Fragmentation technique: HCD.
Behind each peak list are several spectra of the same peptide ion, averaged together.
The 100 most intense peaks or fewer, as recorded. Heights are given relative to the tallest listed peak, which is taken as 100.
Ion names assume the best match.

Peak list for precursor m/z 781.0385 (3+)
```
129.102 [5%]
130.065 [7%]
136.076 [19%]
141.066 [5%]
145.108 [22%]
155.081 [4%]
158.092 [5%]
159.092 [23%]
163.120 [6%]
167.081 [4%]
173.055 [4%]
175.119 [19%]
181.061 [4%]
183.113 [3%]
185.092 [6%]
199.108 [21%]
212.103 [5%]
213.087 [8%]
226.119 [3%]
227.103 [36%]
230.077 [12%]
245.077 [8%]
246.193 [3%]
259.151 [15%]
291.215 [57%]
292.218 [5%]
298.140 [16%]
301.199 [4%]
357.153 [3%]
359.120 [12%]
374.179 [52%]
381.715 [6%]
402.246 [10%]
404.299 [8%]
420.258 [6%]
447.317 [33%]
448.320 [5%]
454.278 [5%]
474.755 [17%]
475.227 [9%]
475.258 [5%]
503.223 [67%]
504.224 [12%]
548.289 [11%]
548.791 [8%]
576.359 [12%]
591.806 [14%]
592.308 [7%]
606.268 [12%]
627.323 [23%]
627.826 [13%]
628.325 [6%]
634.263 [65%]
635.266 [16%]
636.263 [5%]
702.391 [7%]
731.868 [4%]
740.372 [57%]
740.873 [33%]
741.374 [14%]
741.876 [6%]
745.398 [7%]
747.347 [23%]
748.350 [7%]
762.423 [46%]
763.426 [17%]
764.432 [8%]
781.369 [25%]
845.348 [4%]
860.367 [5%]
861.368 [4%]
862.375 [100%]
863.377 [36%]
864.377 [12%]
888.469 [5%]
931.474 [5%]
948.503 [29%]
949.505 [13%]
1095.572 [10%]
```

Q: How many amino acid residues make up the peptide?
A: 17 residues in total.

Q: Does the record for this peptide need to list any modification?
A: Yes; an iTRAQ 4-plex tag on the N-terminus and an iTRAQ 4-plex tag on K16.

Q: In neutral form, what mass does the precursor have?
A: The expression (m/z − 1.00728) × 3 evaluates to 2340.094 Da.

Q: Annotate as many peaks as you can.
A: y1 +R = 175.119; y2 +K[+144.1021] = 447.317; y3 +E = 576.359; y5 +GE = 762.423; y5++ = 381.715; y6 +W = 948.503; y6++ = 474.755; y7 +F = 1095.572; y7++ = 548.289; y8++ +S = 591.806; y9++ +A = 627.323; y11++ +PE = 740.372; b1 +[+144.1021]-N = 259.151; b2 +D = 374.179; b3 +E = 503.223; b4 +M = 634.263; b5 +L = 747.347; b6 +D = 862.375; y1-NH3 = 158.092; y5-NH3 = 745.398; y6-NH3 = 931.474; b2-NH3 = 357.153; b6-NH3 = 845.348; a3 = 475.227; a4 = 606.268; DP-CO internal = 185.092; PE-CO internal = 199.108; DP internal = 213.087; PE internal = 227.103; DE internal = 245.077; PEA internal = 298.140; EK[+144.1021] internal = 402.246; Imm-W = 159.092; cleaved tag = 145.108; y2 iso1 = 448.320; y6++ iso1 = 475.258; b3 iso1 = 504.224; y7++ iso1 = 548.791; y8++ iso1 = 592.308; y9++ iso1 = 627.826; y9++ iso2 = 628.325; b4 iso1 = 635.266; b4 iso2 = 636.263; y11++ iso1 = 740.873; y11++ iso2 = 741.374; y11++ iso3 = 741.876; b5 iso1 = 748.350; y5 iso1 = 763.426; y5 iso2 = 764.432; b6 iso1 = 863.377; b6 iso2 = 864.377; y6 iso1 = 949.505

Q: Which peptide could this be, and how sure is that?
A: [+144.1021]-NDEMLDPEASFWGEEK[+144.1021]R
Estimated confidence: 0.99
Alternative assignments: n/a

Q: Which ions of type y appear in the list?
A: y1, y2, y3, y5, y6, y7, y8, y9 and y11.